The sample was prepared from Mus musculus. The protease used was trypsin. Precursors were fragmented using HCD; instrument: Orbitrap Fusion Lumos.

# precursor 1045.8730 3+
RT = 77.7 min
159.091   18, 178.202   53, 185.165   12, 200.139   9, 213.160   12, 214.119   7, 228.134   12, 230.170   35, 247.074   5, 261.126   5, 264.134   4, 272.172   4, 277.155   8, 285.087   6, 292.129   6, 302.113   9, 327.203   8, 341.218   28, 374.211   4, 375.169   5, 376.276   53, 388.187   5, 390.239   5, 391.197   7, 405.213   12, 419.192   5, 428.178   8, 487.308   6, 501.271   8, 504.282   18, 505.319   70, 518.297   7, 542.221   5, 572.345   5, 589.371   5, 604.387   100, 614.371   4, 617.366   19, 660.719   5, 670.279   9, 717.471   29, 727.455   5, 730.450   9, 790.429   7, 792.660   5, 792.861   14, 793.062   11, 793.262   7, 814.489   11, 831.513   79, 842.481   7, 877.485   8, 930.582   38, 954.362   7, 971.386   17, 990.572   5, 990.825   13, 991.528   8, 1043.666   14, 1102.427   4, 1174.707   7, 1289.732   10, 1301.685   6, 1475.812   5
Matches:
1. LVQYLLM(+15.99)NPTNDGGQWDMLVNIVEK(+229.16) - 0.99
Modifications: oxidation on M7 and a TMT 6/10/11-plex tag on K25
Calculated monoisotopic mass: 3134.5983 Da
Cleavages seen: 17 of 24
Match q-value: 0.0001
Residues whose order the peaks leave open: L1-V2, P9-Q15
Ion assignments: 376.276 is y1, 505.319 is y2, 604.387 is y3, 717.471 is y4, 831.513 is y5, 930.582 is y6, 1043.666 is y7, 1174.707 is y8, 1289.732 is y9, 1475.812 is y10, 213.160 is b2, 341.218 is b3, 504.282 is b4, 617.366 is b5, 730.450 is b6, 877.485 is b7, 991.528 is b8, 487.308 is y2-H2O, 814.489 is y5-NH3, 185.165 is a2, 589.371 is a5, 200.139 is int(VQ-CO), 214.119 is int(VN), 228.134 is int(VQ), 247.074 is int(DM), 261.126 is int(LM(+15.99)), 264.134 is int(QY-CO), 277.155 is int(YL), 292.129 is int(QY), 302.113 is int(WD), 327.203 is int(LVN), 374.211 is int(LLM(+15.99)), 375.169 is int(LM(+15.99)N), 390.239 is int(YLL), 391.197 is int(VQY), 405.213 is int(QYL), 428.178 is int(PTND), 518.297 is int(QYLL), 542.221 is int(PTNDGG), 159.091 is imm W, 230.170 is cleaved tag